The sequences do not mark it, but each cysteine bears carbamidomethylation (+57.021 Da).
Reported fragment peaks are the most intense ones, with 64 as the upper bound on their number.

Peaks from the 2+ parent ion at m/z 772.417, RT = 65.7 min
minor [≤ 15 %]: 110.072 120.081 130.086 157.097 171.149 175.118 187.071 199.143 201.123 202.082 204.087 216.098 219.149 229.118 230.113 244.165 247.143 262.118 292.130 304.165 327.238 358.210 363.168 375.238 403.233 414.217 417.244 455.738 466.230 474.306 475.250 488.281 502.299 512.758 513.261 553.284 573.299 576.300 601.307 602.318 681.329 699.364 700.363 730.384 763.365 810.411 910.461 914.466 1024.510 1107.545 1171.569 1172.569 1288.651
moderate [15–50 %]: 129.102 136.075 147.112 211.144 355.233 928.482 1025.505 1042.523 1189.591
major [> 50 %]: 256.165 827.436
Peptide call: GVVVFNTPGANANGVK
Confidence in the match: 0.99
Elemental formula: C68H110N20O21 | Calculated monoisotopic mass: 1542.8154 Da | Backbone bonds with an ion: 11 of 15 | Observed mass: 1542.819 Da
Annotated peaks: {"imm F": 120.081, "a2": 129.102, "y1-NH3": 130.086, "y1": 147.112, "b2": 157.097, "int(VV-CO)": 171.149, "int(VV)": 199.143, "int(NT)": 216.098, "int(VF-CO)": 219.149, "int(VF)": 247.143, "b3": 256.165, "int(FN)": 262.118, "a4": 327.238, "b4": 355.233, "y9²⁺": 414.217, "y4": 417.244, "y10-H2O²⁺": 455.738, "a5": 474.306, "y5": 488.281, "b5": 502.299, "y11-H2O²⁺": 512.758, "y11-H2O²⁺ M+1": 513.261, "y6": 602.318, "b7-NH3": 700.363, "y8": 730.384, "y9-NH3": 810.411, "y9": 827.436, "y10": 928.482, "y11-H2O": 1024.510, "y11-NH3": 1025.505, "y11": 1042.523, "y12-NH3": 1172.569, "y12": 1189.591, "y13": 1288.651}

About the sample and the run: Protein digestion was performed with trypsin.